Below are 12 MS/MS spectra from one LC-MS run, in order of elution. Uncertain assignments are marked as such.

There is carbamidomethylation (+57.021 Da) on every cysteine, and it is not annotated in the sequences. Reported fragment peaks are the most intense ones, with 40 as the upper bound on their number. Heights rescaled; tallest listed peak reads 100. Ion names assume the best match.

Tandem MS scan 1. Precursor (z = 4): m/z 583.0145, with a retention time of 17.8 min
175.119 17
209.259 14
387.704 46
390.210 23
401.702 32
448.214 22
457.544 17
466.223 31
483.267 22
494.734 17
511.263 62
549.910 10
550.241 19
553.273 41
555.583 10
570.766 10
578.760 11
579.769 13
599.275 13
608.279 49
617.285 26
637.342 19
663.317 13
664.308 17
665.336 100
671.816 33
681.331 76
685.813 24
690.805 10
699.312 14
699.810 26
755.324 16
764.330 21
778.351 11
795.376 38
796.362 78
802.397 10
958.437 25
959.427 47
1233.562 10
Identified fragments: 175.119 is y1 +R; 390.210 is y3 +SQ; 553.273 is y4 +Y; 681.331 is y5 +Q; 796.362 is y6 +N[Deamidated]; 959.427 is y7 +Y; 699.810 is y12^2+; 764.330 is y13^2+ +E; 511.263 is b5; 665.336 is b7 +PG; 802.397 is b8 +H; 401.702 is b8^2+; 466.223 is b9^2+ +E; 494.734 is b10^2+ +G; 1233.562 is b13 +STG; 617.285 is b13^2+; 685.813 is b14^2+ +H; 457.544 is b14^3+; 550.241 is b16^3+ +YN[Deamidated]; 663.317 is y5-18; 664.308 is y5-17; 778.351 is y6-18; 690.805 is y12-18^2+; 755.324 is y13-18^2+; 579.769 is b12-18^2+; 608.279 is b13-18^2+; 483.267 is a5; 637.342 is a7; 578.760 is precursor-17^4+
Match: RPGAEPGHEGSTGHYN[Deamidated]QYSQR
Match probability: 95%

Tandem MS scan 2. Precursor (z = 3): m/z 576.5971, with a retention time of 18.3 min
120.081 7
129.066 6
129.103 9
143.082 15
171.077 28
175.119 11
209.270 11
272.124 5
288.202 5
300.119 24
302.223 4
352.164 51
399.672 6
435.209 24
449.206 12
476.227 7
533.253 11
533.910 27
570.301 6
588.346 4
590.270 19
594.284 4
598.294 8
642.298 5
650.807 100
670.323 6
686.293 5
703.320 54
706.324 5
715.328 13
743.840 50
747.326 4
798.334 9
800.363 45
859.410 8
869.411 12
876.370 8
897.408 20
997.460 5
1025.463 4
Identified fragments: 175.119 is y1 +R; 476.227 is y4 +P[Oxidation]GM; 533.253 is y5 +G; 590.270 is y6 +G; 703.320 is y7 +P[Oxidation]; 352.164 is y7^2+; 859.410 is y9 +GV; 594.284 is y12^2+ +GRD; 650.807 is y13^2+ +P[Oxidation]; 715.328 is y14^2+ +E; 743.840 is y15^2+ +G; 800.363 is y16^2+ +P[Oxidation]; 533.910 is y16^3+; 129.066 is b2 +GA; 1025.463 is b11; 686.293 is y7-17; 642.298 is y13-17^2+; 706.324 is y14-18^2+; 143.082 is int(P[Oxidation]G-28); 171.077 is int(P[Oxidation]G); 272.124 is int(DGV); 300.119 is int(P[Oxidation]GE); 598.294 is int(P[Oxidation]GRDGV)
Match: GAP[Oxidation]GEP[Oxidation]GRDGVP[Oxidation]GGP[Oxidation]GMR
Match probability: 65%
Other contenders: GAP[Oxidation]GEP[Oxidation]GRDGVP[Oxidation]GGPGM[Oxidation]R - 25%

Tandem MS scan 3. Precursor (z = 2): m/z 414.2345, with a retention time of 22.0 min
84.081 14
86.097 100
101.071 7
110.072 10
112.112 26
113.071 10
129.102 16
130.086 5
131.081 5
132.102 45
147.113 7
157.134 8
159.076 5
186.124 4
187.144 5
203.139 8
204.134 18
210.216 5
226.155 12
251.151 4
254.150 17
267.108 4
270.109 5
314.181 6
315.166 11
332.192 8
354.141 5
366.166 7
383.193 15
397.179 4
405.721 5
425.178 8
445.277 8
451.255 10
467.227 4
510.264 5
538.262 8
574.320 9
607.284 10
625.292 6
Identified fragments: 147.113 is y1 +K; 204.134 is y2 +G; 332.192 is y3 +Q; 445.277 is y4 +L; 574.320 is y5 +E; 254.150 is b2 +[Delta:H(2)C(2)]-LN; 383.193 is b3 +E; 129.102 is y1-18; 130.086 is y1-17; 186.124 is y2-18; 314.181 is y3-18; 315.166 is y3-17; 366.166 is b3-17; 112.112 is a1; 226.155 is a2; 405.721 is precursor-17^2+; 84.081 is immonium K-17; 86.097 is immonium L/I; 101.071 is immonium Q
Match: [Delta:H(2)C(2)]-LNELQGK
Match probability: 90%

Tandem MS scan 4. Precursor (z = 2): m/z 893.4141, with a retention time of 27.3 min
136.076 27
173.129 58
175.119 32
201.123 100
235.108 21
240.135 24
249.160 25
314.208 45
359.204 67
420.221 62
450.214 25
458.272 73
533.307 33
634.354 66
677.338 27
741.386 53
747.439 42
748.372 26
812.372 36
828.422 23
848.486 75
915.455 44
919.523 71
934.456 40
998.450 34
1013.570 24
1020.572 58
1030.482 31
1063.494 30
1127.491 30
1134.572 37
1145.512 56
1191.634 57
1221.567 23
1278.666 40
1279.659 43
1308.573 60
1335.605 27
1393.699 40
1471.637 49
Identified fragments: 175.119 is y1 +R; 450.214 is y4 +GAM[Oxidation]; 812.372 is y7 +AYQ; 998.450 is y8 +W; 1127.491 is y9 +E; 1335.605 is b12; 677.338 is y6-64; 748.372 is y7-64; 934.456 is y8-64; 1063.494 is y9-64; 1221.567 is y11-64; 240.135 is b3-18; 136.076 is immonium Y
Match: GSLQNSAEWAYQGAM[Oxidation]R with an M+1 precursor
Match probability: 70%

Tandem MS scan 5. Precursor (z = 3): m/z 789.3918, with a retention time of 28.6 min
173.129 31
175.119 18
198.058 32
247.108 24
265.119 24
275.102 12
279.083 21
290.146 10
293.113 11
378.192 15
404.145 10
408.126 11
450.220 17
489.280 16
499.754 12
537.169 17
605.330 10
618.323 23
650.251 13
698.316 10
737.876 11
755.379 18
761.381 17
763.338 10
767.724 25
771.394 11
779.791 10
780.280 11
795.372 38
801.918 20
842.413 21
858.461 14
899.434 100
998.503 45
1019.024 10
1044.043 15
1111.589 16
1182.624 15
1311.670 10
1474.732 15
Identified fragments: 175.119 is y1 +R; 489.280 is y4 +SNI; 618.323 is y5 +E; 755.379 is y6 +H; 378.192 is y6^2+; 842.413 is y7 +S; 899.434 is y8 +G; 450.220 is y8^2+; 998.503 is y9 +V; 499.754 is y9^2+; 1111.589 is y10 +L; 1182.624 is y11 +A; 1311.670 is y12 +E; 1474.732 is y13 +Y; 737.876 is y13^2+; 801.918 is y14^2+ +K; 858.461 is y15^2+ +I; 1044.043 is y18^2+ +EEI; 279.083 is b2 +MM[Oxidation]; 408.126 is b3 +E; 537.169 is b4 +E; 650.251 is b5 +I; 763.338 is b6 +I; 767.724 is precursor-64^3+; 265.119 is int(YE-28); 275.102 is int(YE-18); 293.113 is int(YE)
Match: MM[Oxidation]EEIIKYEALVGSHESNIR with an M+1 precursor
Match probability: 55%
Other contenders: M[Oxidation]MEEIIKYEALVGSHESNIR with an M+1 precursor - 45%

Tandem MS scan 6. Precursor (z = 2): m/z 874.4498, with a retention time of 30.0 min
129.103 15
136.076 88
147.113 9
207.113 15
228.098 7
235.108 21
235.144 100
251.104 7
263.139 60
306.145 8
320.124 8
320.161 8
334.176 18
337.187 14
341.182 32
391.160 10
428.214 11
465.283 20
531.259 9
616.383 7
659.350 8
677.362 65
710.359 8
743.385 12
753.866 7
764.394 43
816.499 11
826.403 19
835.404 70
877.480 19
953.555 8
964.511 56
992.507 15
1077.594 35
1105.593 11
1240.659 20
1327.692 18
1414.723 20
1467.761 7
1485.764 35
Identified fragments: 147.113 is y1 +K; 337.187 is y2 +W[Trp->Kynurenin]; 465.283 is y3 +K; 677.362 is y5 +PD; 764.394 is y6 +S; 877.480 is y7 +L; 964.511 is y8 +S; 1077.594 is y9 +L; 1240.659 is y10 +Y; 1327.692 is y11 +S; 1414.723 is y12 +S; 1485.764 is y13 +A; 743.385 is y13^2+; 263.139 is b2 +YV; 334.176 is b3 +A; 129.103 is y1-18; 320.161 is y2-17; 659.350 is y5-18; 1467.761 is y13-18; 235.144 is a2; 251.104 is int(SY); 341.182 is int(PDK); 428.214 is int(SPDK); 531.259 is int(PDKW[Trp->Kynurenin]); 136.076 is immonium Y
Match: YVASSYLSLSPDKW[Trp->Kynurenin]K
Match probability: 90%

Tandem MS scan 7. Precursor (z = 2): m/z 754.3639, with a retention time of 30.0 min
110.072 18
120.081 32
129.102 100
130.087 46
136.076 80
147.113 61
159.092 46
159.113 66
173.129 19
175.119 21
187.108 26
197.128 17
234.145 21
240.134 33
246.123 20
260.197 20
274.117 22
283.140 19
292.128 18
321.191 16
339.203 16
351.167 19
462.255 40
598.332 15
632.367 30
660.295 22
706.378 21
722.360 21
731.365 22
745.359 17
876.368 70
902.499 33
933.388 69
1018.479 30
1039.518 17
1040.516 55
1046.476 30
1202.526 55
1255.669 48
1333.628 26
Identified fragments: 147.113 is y1 +K; 260.197 is y2 +L; 462.255 is y4 +SS[Formyl]; 632.367 is y6 +GI; 660.295 is b5; 876.368 is b7 +TD; 933.388 is b8 +G; 1046.476 is b9 +I; 129.102 is y1-18; 130.087 is y1-17; 1018.479 is a9; 745.359 is precursor-18^2+; 159.092 is immonium W
Match: ARDWMTDGISS[Formyl]LK
Match probability: 45%
Other contenders: ARDWMTDGIS[Formyl]SLK - 45%

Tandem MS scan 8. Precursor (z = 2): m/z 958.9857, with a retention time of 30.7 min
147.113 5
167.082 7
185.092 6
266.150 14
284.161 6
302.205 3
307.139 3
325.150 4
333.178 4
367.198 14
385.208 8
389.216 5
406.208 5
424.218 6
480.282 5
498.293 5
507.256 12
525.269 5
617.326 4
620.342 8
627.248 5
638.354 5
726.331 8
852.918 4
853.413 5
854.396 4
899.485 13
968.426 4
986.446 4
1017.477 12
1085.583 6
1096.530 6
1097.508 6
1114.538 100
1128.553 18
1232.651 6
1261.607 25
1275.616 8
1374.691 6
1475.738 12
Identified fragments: 147.113 is y1 +K; 389.216 is y4 +GAN; 617.326 is y6 +EV; 1017.477 is y10; 1114.538 is y11 +P; 1261.607 is y12 +F; 1374.691 is y13 +L; 1475.738 is y14 +T; 1096.530 is y11-18; 1097.508 is y11-17; 325.150 is b4-18; 424.218 is b5-18; 525.269 is b6-18; 638.354 is b7-18; 167.082 is int(PS-18); 185.092 is int(PS); 266.150 is int(PSV-18); 284.161 is int(PSV); 385.208 is int(PSVT); 498.293 is int(PSVTL)
Match: SAPSVTLFPPSSEEVGANK
Match probability: 40%

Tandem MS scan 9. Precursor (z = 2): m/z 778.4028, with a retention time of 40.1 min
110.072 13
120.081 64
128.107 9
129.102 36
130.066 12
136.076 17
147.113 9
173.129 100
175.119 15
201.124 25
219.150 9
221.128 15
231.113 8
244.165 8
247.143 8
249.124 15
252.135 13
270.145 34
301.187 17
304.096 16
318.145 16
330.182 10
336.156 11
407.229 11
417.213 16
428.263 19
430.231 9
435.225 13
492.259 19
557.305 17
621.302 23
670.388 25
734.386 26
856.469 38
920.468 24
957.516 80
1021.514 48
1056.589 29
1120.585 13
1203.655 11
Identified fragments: 175.119 is y1 +R; 492.259 is y4 +GIM[Oxidation]; 621.302 is y5 +E; 734.386 is y6 +I; 920.468 is y7 +W; 1021.514 is y8 +T; 435.225 is b4; 428.263 is y4-64; 557.305 is y5-64; 670.388 is y6-64; 856.469 is y7-64; 957.516 is y8-64; 1056.589 is y9-64; 1203.655 is y10-64; 270.145 is b3-18; 417.213 is b4-18; 407.229 is a4; 318.145 is int(STF-18); 336.156 is int(STF); 120.081 is immonium F
Match: VSTFVTWIEGIM[Oxidation]R with an M+1 precursor
Match probability: 98%

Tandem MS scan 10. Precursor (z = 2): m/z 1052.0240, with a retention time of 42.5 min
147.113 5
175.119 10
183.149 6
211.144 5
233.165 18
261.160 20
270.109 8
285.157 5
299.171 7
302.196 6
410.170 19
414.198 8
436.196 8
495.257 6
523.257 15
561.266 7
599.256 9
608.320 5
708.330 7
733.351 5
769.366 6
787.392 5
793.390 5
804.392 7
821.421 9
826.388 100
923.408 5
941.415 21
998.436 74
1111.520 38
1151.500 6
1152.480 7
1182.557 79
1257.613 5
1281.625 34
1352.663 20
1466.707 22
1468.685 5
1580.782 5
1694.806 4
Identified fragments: 175.119 is y1 +R; 436.196 is y3 +TC; 599.256 is y4 +Y; 769.366 is y6 +GL; 826.388 is y7 +G; 941.415 is y8 +N[Deamidated]; 998.436 is y9 +G; 1111.520 is y10 +L; 1182.557 is y11 +A; 1281.625 is y12 +V; 1352.663 is y13 +A; 1466.707 is y14 +N; 1694.806 is y16 +DL; 261.160 is b2 +IF; 523.257 is b4 +FD; 821.421 is b7 +LNA; 923.408 is y8-18; 733.351 is b6-17; 804.392 is b7-17; 233.165 is a2; 495.257 is a4; 285.157 is int(NAV); 299.171 is int(LNA); 410.170 is int(FFD); 414.198 is int(DLNA)
Match: IFFDLNAVALGN[Deamidated]GGLYTCR with an M+1 precursor
Match probability: 90%

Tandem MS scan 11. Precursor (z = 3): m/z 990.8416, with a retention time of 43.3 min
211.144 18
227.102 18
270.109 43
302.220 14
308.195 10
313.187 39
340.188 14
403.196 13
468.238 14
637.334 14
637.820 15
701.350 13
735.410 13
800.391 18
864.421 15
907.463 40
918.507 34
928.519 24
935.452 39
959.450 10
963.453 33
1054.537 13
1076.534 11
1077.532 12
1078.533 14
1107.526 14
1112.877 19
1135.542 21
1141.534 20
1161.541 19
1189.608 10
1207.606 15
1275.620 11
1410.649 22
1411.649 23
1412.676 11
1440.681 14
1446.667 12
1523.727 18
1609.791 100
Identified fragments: 918.507 is y8; 1207.606 is y11 +GTM; 1189.608 is y11-18
Match: ALVEQGFTVPEIQTTFGTMPAFEVSLR with an M+2 precursor
Match probability: 40%
Other contenders: ALVEQGFTVPEIQ[Deamidated]TTFGTMPAFEVSLR with an M+1 precursor - 5%; ALVEQ[Deamidated]GFTVPEIQTTFGTMPAFEVSLR with an M+1 precursor - 5%

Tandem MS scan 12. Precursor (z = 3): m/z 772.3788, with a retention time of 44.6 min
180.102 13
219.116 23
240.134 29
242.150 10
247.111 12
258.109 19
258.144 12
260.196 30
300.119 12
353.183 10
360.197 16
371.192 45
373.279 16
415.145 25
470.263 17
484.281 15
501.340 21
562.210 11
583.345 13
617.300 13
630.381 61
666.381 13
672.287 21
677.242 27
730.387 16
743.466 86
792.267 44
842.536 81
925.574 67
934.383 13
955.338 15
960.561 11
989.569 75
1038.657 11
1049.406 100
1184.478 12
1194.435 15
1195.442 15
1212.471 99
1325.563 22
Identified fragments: 260.196 is y2 +IK; 373.279 is y3 +I; 501.340 is y4 +Q; 630.381 is y5 +E; 743.466 is y6 +I; 842.536 is y7 +V; 989.569 is y8 +M[Oxidation]; 258.144 is b2 +KE; 672.287 is b6; 934.383 is b8 +FD; 1049.406 is b9 +D; 1212.471 is b10 +Y; 1325.563 is b11 +I; 925.574 is y8-64; 1038.657 is y9-64; 240.134 is b2-18; 1195.442 is b10-17; 1184.478 is a10; 219.116 is int(M[Oxidation]V-28); 242.150 is int(QI); 247.111 is int(M[Oxidation]V); 258.109 is int(EQ); 300.119 is int(PSD); 353.183 is int(IEQ-18); 360.197 is int(IM[Oxidation]V); 371.192 is int(IEQ); 415.145 is int(PSDD); 470.263 is int(VIEQ); 677.242 is int(PSDDFD)
Match: KEPSDDFDDYIM[Oxidation]VIEQIIK with an M+1 precursor
Match probability: 99%

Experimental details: Species: Ursus arctos arctos. Experimental condition: material: blood plasma (EDTA); extract: 50K MWCO filter permeate. Cleaved with trypsin. Recorded with HCD fragmentation (instrument: Q Exactive HF).